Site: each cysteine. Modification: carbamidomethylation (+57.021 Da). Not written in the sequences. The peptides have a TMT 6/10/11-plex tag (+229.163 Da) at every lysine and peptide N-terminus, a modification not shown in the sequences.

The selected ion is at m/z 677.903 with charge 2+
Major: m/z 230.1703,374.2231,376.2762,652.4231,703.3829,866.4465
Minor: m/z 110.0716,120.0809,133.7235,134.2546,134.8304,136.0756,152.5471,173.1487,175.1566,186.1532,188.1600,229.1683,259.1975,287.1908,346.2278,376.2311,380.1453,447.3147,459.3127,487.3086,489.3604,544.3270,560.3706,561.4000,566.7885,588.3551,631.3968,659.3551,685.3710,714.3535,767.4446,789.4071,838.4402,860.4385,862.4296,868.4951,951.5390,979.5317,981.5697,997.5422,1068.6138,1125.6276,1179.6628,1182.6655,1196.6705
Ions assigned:
376.28: y1 +K
489.36: y2 +L
652.42: y3 +Y
767.44: y4 +D
868.50: y5 +T
1068.61: y7 +SL
287.19: b1 +G
374.22: b2 +S
487.31: b3 +L
588.36: b4 +T
703.38: b5 +D
866.45: b6 +Y
979.53: b7 +L
685.37: b5-H2O
259.20: a1
346.23: a2
459.31: a3
951.54: a7
380.15: int(TDY)
136.08: Imm-Y
230.17: intact tag
Possible identities: {"GSLTDYLK": "99%"}
Matched intensity: 80% | Bonds covered: 7 of 7 | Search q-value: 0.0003 | Source protein: Activin receptor type-2B (ACVR2B, Q13705) | Protein positions: 271-278 | Protein's organism: Homo sapiens | Neutral mass: 1353.791 Da | Residues whose order the peaks leave open: none

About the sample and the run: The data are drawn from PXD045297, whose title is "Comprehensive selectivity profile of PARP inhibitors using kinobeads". The sample derives from Homo sapiens. Experimental condition: material: lysate mix of HEK293, K-562, HepG2 cells and placenta; method: kinobeads pull-down, TMT labelled. Proteins were subjected to digestion with trypsin.